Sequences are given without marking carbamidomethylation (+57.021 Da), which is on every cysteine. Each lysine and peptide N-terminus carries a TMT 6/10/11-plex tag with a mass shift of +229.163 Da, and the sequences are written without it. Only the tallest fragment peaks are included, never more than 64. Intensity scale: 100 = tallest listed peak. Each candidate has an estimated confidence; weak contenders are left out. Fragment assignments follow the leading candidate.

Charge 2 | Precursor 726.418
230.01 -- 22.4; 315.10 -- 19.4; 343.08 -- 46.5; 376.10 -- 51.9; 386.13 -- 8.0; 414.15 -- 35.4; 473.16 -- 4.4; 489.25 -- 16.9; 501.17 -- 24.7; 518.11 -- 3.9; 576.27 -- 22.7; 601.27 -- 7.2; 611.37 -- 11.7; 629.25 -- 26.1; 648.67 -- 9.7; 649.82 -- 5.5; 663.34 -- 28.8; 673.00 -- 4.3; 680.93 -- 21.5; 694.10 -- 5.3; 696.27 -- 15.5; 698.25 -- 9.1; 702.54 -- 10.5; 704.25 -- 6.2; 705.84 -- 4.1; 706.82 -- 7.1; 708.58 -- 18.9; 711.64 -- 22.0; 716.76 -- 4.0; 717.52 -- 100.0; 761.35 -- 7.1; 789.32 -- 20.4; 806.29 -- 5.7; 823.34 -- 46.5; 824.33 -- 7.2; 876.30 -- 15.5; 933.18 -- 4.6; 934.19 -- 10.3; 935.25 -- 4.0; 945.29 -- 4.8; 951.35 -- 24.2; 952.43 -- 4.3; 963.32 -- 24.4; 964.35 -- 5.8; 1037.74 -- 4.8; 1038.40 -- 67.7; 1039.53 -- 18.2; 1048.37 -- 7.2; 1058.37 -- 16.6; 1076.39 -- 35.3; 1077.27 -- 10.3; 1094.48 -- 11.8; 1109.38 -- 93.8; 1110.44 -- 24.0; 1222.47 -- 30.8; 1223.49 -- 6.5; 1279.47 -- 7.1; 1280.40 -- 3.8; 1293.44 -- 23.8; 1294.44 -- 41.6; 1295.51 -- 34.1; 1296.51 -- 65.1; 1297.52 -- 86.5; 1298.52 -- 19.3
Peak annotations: a1 at 315.10 | b1 at 343.08 | y1 at 376.10 | a2 at 386.13 | b2 at 414.15 | a3 at 473.16 | y2 at 489.25 | b3 at 501.17 | y3 at 576.27 | a4 at 601.27 | b4 at 629.25 | y4 at 663.34 | precursor-H2O^2+ at 717.52 | a5 at 761.35 | b5 at 789.32 | y5-NH3 at 806.29 | y5 at 823.34 | y5 M+1 at 824.33 | b6 at 876.30 | b7-H2O at 945.29 | y6 at 951.35 | y6 M+1 at 952.43 | b7 at 963.32 | b7 M+1 at 964.35 | y7 at 1038.40 | y7 M+1 at 1039.53 | a8 at 1048.37 | b8-H2O at 1058.37 | b8 at 1076.39 | b8 M+1 at 1077.27 | y8 at 1109.38 | y8 M+1 at 1110.44
Suggested sequence: LASQCSSIK [firm, 99%]
Modified residues: only the fixed ones
Calculated monoisotopic mass: 1450.8219 Da
From protein: Ferric/cupric reductase transmembrane component 1 (FRE1, P32791)
Position in protein: 79-87
Precursor neutral mass: 1450.821 Da
Order taken from the database: none

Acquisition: Source species: Saccharomyces cerevisiae. Reduction (TCEP), alkylation (iodoacetamide), chloroform-methanol cleanup, trypsin digestion, Sep-Pak desalting, TMT 2-plex labelling, basic-pH C18 fractionation into super-fractions, nano-LC C18 on Orbitrap Fusion/Lumos with CID MS2 ion trap and SPS-HCD MS3 (multinotch). The sample: run type: fraction series; method: TMT 2-plex, multinotch SPS-MS3, Orbitrap Fusion; fraction: fraction 1. Fragment tolerance: 0.5 m/z.